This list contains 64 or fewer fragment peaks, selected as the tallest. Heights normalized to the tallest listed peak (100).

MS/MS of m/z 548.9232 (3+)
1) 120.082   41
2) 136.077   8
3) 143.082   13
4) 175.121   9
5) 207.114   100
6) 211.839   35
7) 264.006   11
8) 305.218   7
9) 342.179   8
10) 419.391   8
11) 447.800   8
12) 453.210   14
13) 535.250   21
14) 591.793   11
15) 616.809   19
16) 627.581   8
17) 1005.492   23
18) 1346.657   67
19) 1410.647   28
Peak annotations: 175.121 -> y1, 535.250 -> y8^2, 591.793 -> y9^2, 1410.647 -> y11, 1005.492 -> y8-CH4SO, 1346.657 -> y11-CH4SO, 207.114 -> a2, 342.179 -> int. NNI, 120.082 -> Imm-F, 136.077 -> Imm-Y
Proposed sequence: SFNNIYEM[+15.9949]ANNRR - 90%
Formula: C68H105N23O23S; Calculated monoisotopic mass: 1643.7474 Da; Error: +0.2 ppm; Explained intensity: 72%; Backbone bonds with an ion: 4 of 12; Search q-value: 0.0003; Protein: Cryptic catabolic NAD-specific glutamate dehydrogenase GudB (gudB, P50735); Measured neutral mass: 1643.748 Da; Order not fixed by the main ion series: S1-F2, Y6-R12

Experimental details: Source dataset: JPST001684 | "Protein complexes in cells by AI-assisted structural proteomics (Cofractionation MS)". Sample source (organism): Bacillus subtilis subsp. subtilis str. 168. Cleaved with trypsin. Instrument = Q Exactive.